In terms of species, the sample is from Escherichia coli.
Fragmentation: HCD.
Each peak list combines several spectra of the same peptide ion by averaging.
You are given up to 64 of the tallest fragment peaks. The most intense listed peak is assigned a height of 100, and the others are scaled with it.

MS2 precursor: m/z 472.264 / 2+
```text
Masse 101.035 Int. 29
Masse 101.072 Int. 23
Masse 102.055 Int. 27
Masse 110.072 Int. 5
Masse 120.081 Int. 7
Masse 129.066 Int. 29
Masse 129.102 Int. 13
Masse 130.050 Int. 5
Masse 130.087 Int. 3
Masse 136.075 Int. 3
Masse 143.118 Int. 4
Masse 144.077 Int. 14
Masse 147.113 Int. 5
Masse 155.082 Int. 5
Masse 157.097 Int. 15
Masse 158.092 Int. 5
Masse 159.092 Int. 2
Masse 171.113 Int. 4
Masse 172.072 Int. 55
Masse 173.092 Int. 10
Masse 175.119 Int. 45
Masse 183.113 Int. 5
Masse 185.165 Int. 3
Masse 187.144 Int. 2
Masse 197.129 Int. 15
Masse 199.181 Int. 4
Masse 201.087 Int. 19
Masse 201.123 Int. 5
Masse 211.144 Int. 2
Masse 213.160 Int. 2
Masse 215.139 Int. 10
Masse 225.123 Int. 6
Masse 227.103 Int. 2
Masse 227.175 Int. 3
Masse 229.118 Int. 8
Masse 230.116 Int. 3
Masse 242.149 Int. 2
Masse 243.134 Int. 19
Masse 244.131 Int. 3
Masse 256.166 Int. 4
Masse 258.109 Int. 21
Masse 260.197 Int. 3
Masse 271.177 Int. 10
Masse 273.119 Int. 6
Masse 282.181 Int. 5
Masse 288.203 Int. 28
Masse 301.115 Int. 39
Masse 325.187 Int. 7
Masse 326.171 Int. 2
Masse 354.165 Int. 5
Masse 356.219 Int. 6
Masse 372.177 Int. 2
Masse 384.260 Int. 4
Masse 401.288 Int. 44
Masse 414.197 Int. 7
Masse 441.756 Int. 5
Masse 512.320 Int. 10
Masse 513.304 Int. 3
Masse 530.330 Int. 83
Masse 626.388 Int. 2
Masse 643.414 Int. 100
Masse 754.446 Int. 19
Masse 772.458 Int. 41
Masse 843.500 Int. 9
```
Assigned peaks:
| m/z | ion |
|---|---|
| 175.119 | y1+ +R |
| 288.203 | y2+ +L |
| 401.288 | y3+ +L |
| 530.330 | y4+ +E |
| 643.414 | y5+ +L |
| 772.458 | y6+ +E |
| 843.500 | y7+ +A |
| 101.035 | b1+ +(+43.01)-G |
| 172.072 | b2+ +A |
| 301.115 | b3+ +E |
| 414.197 | b4+ +L |
| 158.092 | y1-NH3+ |
| 271.177 | y2-NH3+ |
| 384.260 | y3-NH3+ |
| 512.320 | y4-H2O+ |
| 513.304 | y4-NH3+ |
| 626.388 | y5-NH3+ |
| 754.446 | y6-H2O+ |
| 144.077 | a2+ |
| 273.119 | a3+ |
| 173.092 | internal AE-CO |
| 199.181 | internal LL-CO |
| 201.087 | internal AE |
| 215.139 | internal EL-CO |
| 225.123 | internal EL-H2O |
| 227.175 | internal LL |
| 243.134 | internal EL |
| 354.165 | internal ELE-H2O |
| 356.219 | internal LEL |
| 372.177 | internal ELE |
| 102.055 | imm. E |
Rank 1: (+43.01)-GAELELLR
Probability correct: 99%
Calculated mass: 942.5134 Da; Explained intensity: 75%; Backbone bonds with an ion: 7 of 7; From protein: Isoleucine--tRNA ligase (ileS, P00956); Position in protein: 298-305; Protein's organism: Escherichia coli